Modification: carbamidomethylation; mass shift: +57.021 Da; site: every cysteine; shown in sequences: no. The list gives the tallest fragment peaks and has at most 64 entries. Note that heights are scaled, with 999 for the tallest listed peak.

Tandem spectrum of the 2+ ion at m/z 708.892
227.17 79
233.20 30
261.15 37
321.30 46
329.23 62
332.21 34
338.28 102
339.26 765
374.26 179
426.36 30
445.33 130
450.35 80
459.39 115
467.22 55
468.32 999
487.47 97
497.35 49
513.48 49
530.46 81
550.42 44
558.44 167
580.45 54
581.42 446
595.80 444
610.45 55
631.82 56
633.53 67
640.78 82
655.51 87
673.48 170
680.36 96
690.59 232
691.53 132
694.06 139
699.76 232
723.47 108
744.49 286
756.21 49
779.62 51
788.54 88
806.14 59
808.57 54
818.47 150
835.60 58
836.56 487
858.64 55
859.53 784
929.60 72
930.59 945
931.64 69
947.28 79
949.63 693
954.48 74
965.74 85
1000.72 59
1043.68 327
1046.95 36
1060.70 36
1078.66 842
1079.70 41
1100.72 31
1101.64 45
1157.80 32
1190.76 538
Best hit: LIFIADYIEPGR(+10)
P(correct): 0.99
Other possibilities: none found
Modifications: a heavy SILAC label on R12
Elemental formula: C61[13C]6H103N11[15N]4O18
Matched intensity: 78%
Bond coverage: 8 of 11
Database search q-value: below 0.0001
From protein: bis(5'-nucleosyl)-tetraphosphatase (symmetrical) (NWMN_1495, A0A0H3KGS5)
Protein positions: 122-133
Stretches of unproven order: P10-R12
Identified fragments: b2 227.17; y3-H2O 321.30; y3 339.26; b3 374.26; y4-H2O 450.35; a4 459.39; y4 468.32; b4 487.47; a5 530.46; b5 558.44; y5 581.42; y10 2+ 595.80; b6-H2O 655.51; b6 673.48; p-H2O 2+ 699.76; y6 744.49; a7 808.57; b7-H2O 818.47; b7 836.56; y7 859.53; y8 930.59; b8 949.63; y9 1043.68; b9-H2O 1060.70; b9 1078.66; b9 M+1 1079.70; b10-H2O 1157.80; y10 1190.76

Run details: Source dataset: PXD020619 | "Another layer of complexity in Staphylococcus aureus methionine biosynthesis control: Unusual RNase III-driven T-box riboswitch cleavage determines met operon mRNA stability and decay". Material from Staphylococcus aureus subsp. aureus str. Newman was analysed. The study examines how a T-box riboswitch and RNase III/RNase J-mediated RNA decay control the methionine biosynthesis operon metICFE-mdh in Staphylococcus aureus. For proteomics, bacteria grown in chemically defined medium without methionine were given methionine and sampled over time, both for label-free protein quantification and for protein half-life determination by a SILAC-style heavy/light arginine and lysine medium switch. Sample details: strain: Newman; material: cells; medium: chemically defined medium without methionine; treatment: methionine addition after methionine deprivation; dose: 10 mM methionine. Protein digestion was performed with trypsin. Fragment masses are of low resolution, good to about 0.5 m/z.